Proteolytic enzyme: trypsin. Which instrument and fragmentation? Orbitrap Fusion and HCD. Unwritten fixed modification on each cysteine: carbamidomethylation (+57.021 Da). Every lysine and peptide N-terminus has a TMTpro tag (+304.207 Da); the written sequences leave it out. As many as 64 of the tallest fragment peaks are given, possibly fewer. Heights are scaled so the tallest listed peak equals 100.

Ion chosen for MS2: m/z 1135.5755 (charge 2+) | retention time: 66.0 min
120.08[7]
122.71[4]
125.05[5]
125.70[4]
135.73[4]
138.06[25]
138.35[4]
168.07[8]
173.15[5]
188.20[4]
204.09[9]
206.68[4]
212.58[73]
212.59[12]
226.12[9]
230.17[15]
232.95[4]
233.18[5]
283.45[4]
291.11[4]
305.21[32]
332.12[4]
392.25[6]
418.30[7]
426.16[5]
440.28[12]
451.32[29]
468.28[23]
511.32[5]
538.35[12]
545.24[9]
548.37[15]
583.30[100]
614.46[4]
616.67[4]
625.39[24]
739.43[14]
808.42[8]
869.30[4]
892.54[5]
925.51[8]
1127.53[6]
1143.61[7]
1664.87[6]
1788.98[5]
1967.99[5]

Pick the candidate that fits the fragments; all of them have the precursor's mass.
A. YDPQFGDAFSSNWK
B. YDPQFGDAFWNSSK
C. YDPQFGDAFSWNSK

Which one? B, YDPQFGDAFWNSSK. The number of matched b and y ions is 7 for A, 10 for B and 8 for C.

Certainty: 0.99
Fragment ions: y(1) (451.32), y(2) (538.35), y(3) (625.39), y(4) (739.43), y(5) (925.51), y(7) (1143.61), b(1) (468.28), b(2) (583.30), b(4) (808.42), b(7) (1127.53), a(1) (440.28), internal PQ (226.12), internal PQFGD (545.24), immonium F (120.08), intact tag (305.21)